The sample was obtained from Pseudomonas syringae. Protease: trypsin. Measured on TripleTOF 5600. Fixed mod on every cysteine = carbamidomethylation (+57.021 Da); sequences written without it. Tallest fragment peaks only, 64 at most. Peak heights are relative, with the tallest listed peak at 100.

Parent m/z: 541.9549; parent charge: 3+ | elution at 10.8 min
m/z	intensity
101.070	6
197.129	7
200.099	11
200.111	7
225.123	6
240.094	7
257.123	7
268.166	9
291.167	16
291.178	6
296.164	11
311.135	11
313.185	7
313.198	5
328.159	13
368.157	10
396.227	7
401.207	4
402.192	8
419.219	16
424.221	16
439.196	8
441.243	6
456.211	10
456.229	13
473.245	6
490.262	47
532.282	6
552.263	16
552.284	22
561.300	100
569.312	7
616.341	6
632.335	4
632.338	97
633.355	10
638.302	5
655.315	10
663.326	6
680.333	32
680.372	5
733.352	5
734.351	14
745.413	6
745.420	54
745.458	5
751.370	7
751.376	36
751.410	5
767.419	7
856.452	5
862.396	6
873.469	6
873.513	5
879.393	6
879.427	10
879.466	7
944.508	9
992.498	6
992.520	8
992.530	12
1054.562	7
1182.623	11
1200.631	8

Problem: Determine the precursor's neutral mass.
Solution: The m/z less the proton mass (1.00728), all multiplied by 3, is 1622.843 Da.

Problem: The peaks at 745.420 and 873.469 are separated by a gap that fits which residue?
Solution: gap=128.049; residue=glutamine (Q); residue mass=128.059

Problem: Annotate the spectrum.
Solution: 101.07 imm Q; 197.13 a2; 225.12 b2; 257.12 int(QQ); 268.17 a3; 291.17 y3; 296.16 b3; 313.19 int(LAQ); 328.16 int(AQQ); 396.23 a4; 401.21 y4-H2O; 402.19 y4-NH3; 419.22 y4; 424.22 b4; 441.24 int(LAQQ); 490.26 y5; 552.28 b5; 561.30 y6; 632.34 y7; 680.33 b6; 733.35 b7-H2O; 734.35 b7-NH3; 745.42 y8; 751.38 b7; 856.45 y9-NH3; 862.40 b8-NH3; 873.47 y9; 879.43 b8; 944.51 y10; 992.52 b9; 1054.56 y11-H2O; 1182.62 y12-H2O; 1200.63 y12

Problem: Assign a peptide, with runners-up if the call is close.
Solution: (pyro)-QLAQQQAQLAAAQSGK
Match probability: 99%
Next best: nothing close

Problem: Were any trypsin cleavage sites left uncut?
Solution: No, none.

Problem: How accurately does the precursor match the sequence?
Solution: +3.2 ppm, based on a calculated m/z of 541.9532.

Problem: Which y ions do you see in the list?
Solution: y3, y4, y5, y6, y7, y8, y9, y10 and y12.